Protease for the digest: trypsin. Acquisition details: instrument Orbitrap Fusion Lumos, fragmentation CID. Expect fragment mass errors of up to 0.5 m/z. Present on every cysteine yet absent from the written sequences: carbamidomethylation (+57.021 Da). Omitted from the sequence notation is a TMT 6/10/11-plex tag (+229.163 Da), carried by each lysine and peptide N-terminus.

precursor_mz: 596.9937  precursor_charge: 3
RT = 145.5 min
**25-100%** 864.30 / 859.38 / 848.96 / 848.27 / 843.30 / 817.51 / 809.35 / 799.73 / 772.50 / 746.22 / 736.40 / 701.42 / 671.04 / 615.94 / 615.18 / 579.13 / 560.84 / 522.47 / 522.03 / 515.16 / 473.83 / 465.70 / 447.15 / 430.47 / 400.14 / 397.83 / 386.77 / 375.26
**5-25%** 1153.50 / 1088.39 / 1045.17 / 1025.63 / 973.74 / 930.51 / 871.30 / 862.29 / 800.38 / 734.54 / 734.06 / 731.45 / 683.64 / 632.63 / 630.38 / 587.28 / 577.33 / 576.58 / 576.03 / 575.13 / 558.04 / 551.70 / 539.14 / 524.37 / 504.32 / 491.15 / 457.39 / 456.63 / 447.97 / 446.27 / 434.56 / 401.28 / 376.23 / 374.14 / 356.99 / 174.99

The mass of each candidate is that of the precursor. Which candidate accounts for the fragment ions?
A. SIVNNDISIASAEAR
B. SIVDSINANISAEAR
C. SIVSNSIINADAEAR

The answer is C. b and y ions matched in the spectrum: 6 for A, 7 for B and 15 for C.

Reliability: 99%
Peak assignments: 174.99 [y_1], 375.26 [y_3], 446.27 [y_4], 746.22 [y_7], 374.14 [y_7(2+)], 859.38 [y_8], 430.47 [y_8(2+)], 587.28 [y_11(2+)], 817.51 [b_6], 930.51 [b_7], 465.70 [b_7(2+)], 522.47 [b_8(2+)], 579.13 [b_9(2+)], 615.18 [b_10(2+)], 772.50 [b_13(2+)], 800.38 [b_6-NH3], 1025.63 [b_8-H2O]